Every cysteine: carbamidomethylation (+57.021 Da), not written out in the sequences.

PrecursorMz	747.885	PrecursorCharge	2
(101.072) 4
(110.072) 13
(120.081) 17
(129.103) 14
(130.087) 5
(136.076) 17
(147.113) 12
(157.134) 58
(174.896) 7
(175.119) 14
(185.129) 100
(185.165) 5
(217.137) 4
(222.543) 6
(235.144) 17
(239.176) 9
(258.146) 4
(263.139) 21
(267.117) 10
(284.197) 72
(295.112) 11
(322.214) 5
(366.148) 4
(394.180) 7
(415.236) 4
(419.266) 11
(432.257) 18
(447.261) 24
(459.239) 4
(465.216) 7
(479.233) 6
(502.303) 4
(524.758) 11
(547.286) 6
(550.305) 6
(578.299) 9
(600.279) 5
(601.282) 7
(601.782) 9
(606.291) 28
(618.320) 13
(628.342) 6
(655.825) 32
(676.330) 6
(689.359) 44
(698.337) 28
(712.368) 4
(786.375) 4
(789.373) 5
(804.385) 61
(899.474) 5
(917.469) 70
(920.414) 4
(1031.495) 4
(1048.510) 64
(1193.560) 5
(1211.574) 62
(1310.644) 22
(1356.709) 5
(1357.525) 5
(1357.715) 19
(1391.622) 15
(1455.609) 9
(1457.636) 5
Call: AIVYMIDAADREK (prob. 0.99)
Elemental formula: C65H107N17O21S; Theoretical neutral mass: 1493.7548 Da; Explained intensity: 78%; Neutral mass: 1493.755 Da; Order not shown by the fragments: R11-E12
Peak labels: y1-18 at 129.103, y1-17 at 130.087, Imm-Y at 136.076, y1 at 147.113, a2 at 157.134, b2 at 185.129, int VY-28 at 235.144, y2-18 at 258.146, int VY at 263.139, int YM-28 at 267.117, b3 at 284.197, int YM at 295.112, y7-17^2 at 394.180, a4 at 419.266, y3 at 432.257, b4 at 447.261, y8^2 at 459.239, y9^2 at 524.758, y4 at 547.286, a5 at 550.305, b5 at 578.299, y10^2 at 606.291, y5 at 618.320, y11^2 at 655.825, y6 at 689.359, y12^2 at 712.368, y7-18 at 786.375, y7 at 804.385, y8 at 917.469, y9 at 1048.510, y10-18 at 1193.560, y10 at 1211.574, y11 at 1310.644

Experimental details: Source species: Homo sapiens. Conditions of this sample: material: bladder tissue; method: LC-MS/MS, Q Exactive HF. Method used for fragmentation: HCD.